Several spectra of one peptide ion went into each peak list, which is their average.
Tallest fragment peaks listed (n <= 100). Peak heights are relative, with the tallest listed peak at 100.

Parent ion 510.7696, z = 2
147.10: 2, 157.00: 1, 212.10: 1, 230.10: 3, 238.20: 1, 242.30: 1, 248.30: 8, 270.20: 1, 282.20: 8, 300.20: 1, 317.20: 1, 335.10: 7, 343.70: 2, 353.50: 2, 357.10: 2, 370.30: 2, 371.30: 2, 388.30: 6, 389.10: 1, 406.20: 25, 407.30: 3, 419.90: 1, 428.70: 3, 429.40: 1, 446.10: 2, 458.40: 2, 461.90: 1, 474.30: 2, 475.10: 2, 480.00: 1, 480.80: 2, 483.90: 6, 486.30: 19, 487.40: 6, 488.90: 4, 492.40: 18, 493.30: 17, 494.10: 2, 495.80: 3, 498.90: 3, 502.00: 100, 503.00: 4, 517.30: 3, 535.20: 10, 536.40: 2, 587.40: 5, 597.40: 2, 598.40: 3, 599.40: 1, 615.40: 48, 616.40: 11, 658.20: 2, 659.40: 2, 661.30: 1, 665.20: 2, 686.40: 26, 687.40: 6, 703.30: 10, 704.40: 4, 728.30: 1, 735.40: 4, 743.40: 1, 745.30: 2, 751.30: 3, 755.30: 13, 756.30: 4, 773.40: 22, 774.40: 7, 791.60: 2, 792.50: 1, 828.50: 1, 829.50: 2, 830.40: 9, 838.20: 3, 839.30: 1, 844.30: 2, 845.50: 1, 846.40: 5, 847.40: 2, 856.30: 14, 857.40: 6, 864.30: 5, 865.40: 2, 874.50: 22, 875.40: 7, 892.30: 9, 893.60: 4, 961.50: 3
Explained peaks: 248.30: y2 +TK; 335.10: y3 +S; 406.20: y4 +A; 535.20: y5 +E; 751.30: y7 +SE; 486.30: b4; 615.40: b5 +E; 686.40: b6 +A; 773.40: b7 +S; 874.50: b8 +T; 230.10: y2-H2O; 388.30: y4-H2O; 517.30: y5-H2O; 598.40: b5-NH3; 755.30: b7-H2O; 856.30: b8-H2O; 587.40: a5; 502.00: prec-H2O²⁺; 389.10: y4-H2O isotope; 407.30: y4 isotope; 487.40: b4 isotope; 616.40: b5 isotope; 687.40: b6 isotope; 774.40: b7 isotope; 875.40: b8 isotope
Candidate peptides:
1. RISEEASTK - 99%
Elemental formula: C41H73N13O17 | Intensity explained: 66% | Taxon: Schizosaccharomyces pombe

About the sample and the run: Organism(s): Schizosaccharomyces pombe. Fragmentation type: CID. The fragment scans are low resolution (about ±0.5 m/z).